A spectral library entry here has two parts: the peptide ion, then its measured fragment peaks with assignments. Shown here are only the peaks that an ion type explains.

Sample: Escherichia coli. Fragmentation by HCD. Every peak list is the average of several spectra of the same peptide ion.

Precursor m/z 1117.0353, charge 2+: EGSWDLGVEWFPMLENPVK
<pre>
159.092  30 (Imm-W),
187.071  3 (b2),
243.134  3 (internal LE),
256.091  6 (b3-18),
274.105  5 (b3),
302.114  12 (internal WD),
311.172  3 (internal NPV),
343.235  19 (y3),
371.130  3 (internal SWD-18),
389.146  12 (internal SWD),
399.224  3 (internal LGVE),
440.254  6 (y4-17),
442.173  17 (b4-18),
446.168  7 (internal GSWD),
457.279  25 (y4),
471.228  8 (internal PMLE),
557.200  36 (b5-18),
575.211  14 (b5),
586.326  12 (y5),
660.301  5 (a6),
670.283  13 (b6-18),
688.294  6 (b6),
699.413  10 (y6),
727.305  18 (b7-18),
745.316  8 (b7),
816.397  4 (a8),
826.373  10 (b8-18),
844.386  8 (b8),
910.477  9 (y8-17),
927.499  100 (y8),
955.418  5 (b9-18),
973.432  6 (b9),
1074.569  48 (y9),
1159.512  3 (b10),
1260.649  46 (y10),
1306.588  4 (b11),
1371.682  8 (y11-18),
1389.692  64 (y11),
1488.761  17 (y12),
1545.783  63 (y13),
1658.867  16 (y14),
1773.901  12 (y15)
</pre>
Chance of being right: 0.99

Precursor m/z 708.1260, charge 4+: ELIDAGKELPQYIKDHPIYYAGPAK
<pre>
215.141  100 (a2),
225.125  14 (b2-18),
243.136  48 (b2),
315.204  14 (y3),
372.229  20 (y4),
443.265  15 (y5),
453.238  12 (b4-18),
490.270  23 (y9^2),
558.801  9 (y10^2),
620.997  17 (y16^3),
703.881  10 (p-17^4),
736.902  14 (y13^2),
763.415  15 (y20^3),
769.394  55 (y7),
787.091  21 (y21^3),
818.438  29 (y14^2),
825.435  47 (y22^3),
838.444  20 (b8-18),
863.135  33 (y23^3),
873.954  9 (y15-17^2),
916.989  12 (b16-18^2),
917.480  17 (b16-17^2),
930.993  65 (y16^2),
951.523  14 (b9-18),
979.530  50 (y9),
987.543  20 (y17^2),
1052.054  20 (y18^2),
1116.596  24 (y10),
1359.713  11 (y12)
</pre>
Chance of being right: 0.99

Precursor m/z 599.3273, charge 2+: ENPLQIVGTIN
<pre>
133.061  94 (y1),
226.082  18 (b2-18),
227.065  6 (b2-17),
228.135  5 (y2-18),
229.119  17 (y2-17),
240.135  14 (internal VGT-18),
244.093  55 (b2),
246.145  44 (y2),
254.149  37 (internal GTI-18),
258.145  14 (internal VGT),
272.159  5 (internal GTI),
313.151  5 (a3),
323.135  18 (b3-18),
325.186  6 (internal NPL),
339.203  100 (internal PLQ),
341.144  13 (b3),
341.221  5 (internal QIV),
386.206  6 (y4-18),
387.185  4 (y4-17),
404.213  8 (y4),
426.234  7 (a4),
436.220  21 (b4-18),
437.207  8 (b4-17),
452.287  29 (internal PLQI),
453.241  10 (internal NPLQ),
454.230  14 (b4),
485.268  5 (y5-18),
503.280  15 (y5),
551.353  12 (internal PLQIV),
564.278  13 (b5-18),
565.266  12 (b5-17),
582.287  27 (b5),
677.364  16 (b6-18),
678.349  16 (b6-17),
695.376  42 (b6),
777.412  6 (b7-17),
794.441  12 (b7),
934.499  6 (b9-18)
</pre>
Chance of being right: 0.99